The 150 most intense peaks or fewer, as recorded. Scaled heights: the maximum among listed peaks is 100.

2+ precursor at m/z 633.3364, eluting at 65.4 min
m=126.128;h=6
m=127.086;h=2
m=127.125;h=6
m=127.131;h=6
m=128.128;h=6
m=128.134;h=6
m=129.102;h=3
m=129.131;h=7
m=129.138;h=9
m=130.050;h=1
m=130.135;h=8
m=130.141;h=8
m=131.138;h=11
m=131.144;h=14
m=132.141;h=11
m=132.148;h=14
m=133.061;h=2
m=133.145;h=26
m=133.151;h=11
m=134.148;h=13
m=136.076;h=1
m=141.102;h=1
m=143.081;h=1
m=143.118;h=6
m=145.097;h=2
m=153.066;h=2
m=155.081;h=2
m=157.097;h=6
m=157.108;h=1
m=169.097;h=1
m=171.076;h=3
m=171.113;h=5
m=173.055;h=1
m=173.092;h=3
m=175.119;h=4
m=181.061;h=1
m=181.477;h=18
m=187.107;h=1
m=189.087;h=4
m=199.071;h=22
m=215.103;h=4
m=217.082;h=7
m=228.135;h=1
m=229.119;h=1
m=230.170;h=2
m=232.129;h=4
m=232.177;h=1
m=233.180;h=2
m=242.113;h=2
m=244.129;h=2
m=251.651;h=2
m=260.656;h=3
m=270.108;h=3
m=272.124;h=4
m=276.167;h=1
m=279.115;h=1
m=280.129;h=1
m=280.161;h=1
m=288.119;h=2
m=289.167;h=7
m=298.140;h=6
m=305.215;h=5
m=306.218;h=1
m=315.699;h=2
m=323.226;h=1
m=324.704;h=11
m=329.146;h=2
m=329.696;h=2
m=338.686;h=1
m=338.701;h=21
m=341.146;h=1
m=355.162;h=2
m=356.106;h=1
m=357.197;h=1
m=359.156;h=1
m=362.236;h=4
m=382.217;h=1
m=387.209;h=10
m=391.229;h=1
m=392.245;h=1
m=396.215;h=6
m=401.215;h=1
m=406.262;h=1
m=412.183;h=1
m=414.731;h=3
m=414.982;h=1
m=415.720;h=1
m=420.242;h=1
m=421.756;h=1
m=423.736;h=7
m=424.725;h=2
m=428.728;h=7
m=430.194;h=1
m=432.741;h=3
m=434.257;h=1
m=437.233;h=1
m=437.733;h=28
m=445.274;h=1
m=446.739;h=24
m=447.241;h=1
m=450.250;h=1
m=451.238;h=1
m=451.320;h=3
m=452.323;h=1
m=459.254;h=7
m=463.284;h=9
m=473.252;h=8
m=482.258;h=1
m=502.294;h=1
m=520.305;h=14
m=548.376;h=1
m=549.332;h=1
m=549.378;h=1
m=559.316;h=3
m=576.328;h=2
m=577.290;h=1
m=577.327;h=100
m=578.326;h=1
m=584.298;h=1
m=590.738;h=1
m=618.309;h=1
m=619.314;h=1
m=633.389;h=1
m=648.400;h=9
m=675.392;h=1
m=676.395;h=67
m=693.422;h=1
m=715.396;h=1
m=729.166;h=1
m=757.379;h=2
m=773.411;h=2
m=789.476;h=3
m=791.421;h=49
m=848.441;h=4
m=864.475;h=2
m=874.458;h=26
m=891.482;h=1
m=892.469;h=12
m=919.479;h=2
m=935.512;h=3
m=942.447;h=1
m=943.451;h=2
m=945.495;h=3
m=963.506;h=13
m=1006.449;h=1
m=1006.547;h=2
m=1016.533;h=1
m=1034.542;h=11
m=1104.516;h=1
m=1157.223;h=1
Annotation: 232.129 (y3) | 362.236 (b1) | 463.284 (b2) | 520.305 (b3) | 577.327 (b4) | 676.395 (b5) | 791.421 (b6) | 892.469 (b7) | 963.506 (b8) | 1034.542 (b9) | 445.274 (b2-H2O) | 502.294 (b3-H2O) | 559.316 (b4-H2O) | 773.411 (b6-H2O) | 874.458 (b7-H2O) | 945.495 (b8-H2O) | 1016.533 (b9-H2O) | 549.332 (a4) | 648.400 (a5) | 864.475 (a7) | 935.512 (a8) | 1006.547 (a9) | 129.102 (internal GV-CO) | 143.081 (internal AA) | 143.118 (internal AV-CO) | 145.097 (internal TA-CO) | 155.081 (internal TA-H2O) | 157.097 (internal GV) | 171.113 (internal AV) | 173.092 (internal TA) | 187.107 (internal VD-CO) | 189.087 (internal DT-CO) | 199.071 (internal DT-H2O) | 215.103 (internal VD) | 217.082 (internal DT) | 228.135 (internal AVG) | 244.129 (internal TAA) | 270.108 (internal DTA-H2O) | 272.124 (internal GVD) | 288.119 (internal DTA) | 329.146 (internal GGVD) | 359.156 (internal DTAA) | 305.215 (cleaved tag) | 126.128 (reporter ion) | 127.125 (reporter ion) | 127.131 (reporter ion) | 128.128 (reporter ion) | 128.134 (reporter ion) | 129.131 (reporter ion) | 129.138 (reporter ion) | 130.135 (reporter ion) | 130.141 (reporter ion) | 131.138 (reporter ion) | 131.144 (reporter ion) | 132.141 (reporter ion) | 132.148 (reporter ion) | 133.145 (reporter ion) | 133.151 (reporter ion) | 134.148 (reporter ion) | 306.218 (cleaved tag 13C) | 578.326 (b4 13C)
Ranking:
* [TMTpro]-GTGGVDTAAVGG (firm, 99%)
Modifications: a TMTpro tag on the N-terminus; Molecular formula: C46[13C]7H89N13[15N]2O20; Calculated monoisotopic mass: 1264.6584 Da; Intensity explained: 69%; Precursor neutral mass: 1264.658 Da; Peptide ends: one end was not made by the enzyme; Order taken from the database: V10-G12

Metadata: The study covers Homo sapiens and Mus musculus. Sample conditions: run type: fraction series; material: hippocampus; tmt channels: wild type and Crbn knockout mice (4 each); fraction: 10. Proteins were digested with trypsin. Instrument used: Orbitrap Eclipse. Fragmentation used: HCD.